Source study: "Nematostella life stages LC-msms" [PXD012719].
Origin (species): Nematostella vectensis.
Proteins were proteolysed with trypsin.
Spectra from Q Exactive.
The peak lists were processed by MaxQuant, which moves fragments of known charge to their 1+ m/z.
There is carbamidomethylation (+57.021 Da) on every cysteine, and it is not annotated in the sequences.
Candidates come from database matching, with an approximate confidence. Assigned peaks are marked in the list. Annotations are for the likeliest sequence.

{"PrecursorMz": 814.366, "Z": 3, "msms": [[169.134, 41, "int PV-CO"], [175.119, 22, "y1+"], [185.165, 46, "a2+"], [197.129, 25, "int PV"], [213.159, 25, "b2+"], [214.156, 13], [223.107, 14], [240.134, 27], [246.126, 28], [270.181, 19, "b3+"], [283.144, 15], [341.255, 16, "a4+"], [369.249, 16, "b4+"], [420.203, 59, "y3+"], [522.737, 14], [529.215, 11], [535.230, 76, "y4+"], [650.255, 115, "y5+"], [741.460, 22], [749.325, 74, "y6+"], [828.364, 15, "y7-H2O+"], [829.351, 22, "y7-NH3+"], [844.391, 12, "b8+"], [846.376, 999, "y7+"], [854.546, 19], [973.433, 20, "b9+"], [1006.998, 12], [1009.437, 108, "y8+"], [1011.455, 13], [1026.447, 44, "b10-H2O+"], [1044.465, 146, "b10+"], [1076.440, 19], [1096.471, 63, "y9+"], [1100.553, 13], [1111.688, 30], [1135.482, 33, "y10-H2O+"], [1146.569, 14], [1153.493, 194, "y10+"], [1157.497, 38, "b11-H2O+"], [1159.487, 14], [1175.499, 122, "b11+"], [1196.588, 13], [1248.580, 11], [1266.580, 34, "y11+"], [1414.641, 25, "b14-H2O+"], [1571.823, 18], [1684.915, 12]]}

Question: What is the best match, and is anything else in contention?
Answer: LVGVMDNDEAMLGSYPVDDNMR
ID confidence: very strong, 99%
Lower-ranked matches: -

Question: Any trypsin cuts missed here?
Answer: No.